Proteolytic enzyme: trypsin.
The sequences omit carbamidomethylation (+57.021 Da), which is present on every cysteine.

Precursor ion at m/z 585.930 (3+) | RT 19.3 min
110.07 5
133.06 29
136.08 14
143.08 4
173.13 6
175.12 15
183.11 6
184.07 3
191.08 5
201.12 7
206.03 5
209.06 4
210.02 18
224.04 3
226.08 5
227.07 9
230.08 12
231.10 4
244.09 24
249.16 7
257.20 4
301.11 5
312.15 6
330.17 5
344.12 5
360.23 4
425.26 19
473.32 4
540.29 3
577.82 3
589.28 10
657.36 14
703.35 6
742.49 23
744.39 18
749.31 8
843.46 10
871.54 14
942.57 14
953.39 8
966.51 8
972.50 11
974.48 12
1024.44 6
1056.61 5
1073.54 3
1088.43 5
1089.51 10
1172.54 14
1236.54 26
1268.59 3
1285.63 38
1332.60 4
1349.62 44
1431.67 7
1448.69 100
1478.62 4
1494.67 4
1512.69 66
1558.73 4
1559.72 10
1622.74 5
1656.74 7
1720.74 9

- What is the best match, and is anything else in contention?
  DQYLM(+15.99)DRDYDLHR (prob. 0.99)

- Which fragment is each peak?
  1448.69 is y11-CH4SO, 1512.69 is y11, 1349.62 is y10, 1285.63 is y10-CH4SO, 1236.54 is y9, 244.09 is b2, 425.26 is y3, 175.12 is y1, 1172.54 is y9-CH4SO, 136.08 is imm Y, 974.48 is y7, 1089.51 is y8, 227.07 is b2-NH3, 703.35 is y5, 1622.74 is y12-H2O, 110.07 is imm H, 226.08 is b2-H2O, 1332.60 is y10-NH3, 1494.67 is y11-H2O, 540.29 is y4

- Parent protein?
  Hsp20/alpha crystallin superfamily protein (ACA1_209250, L8GZP5), residues 35 to 47.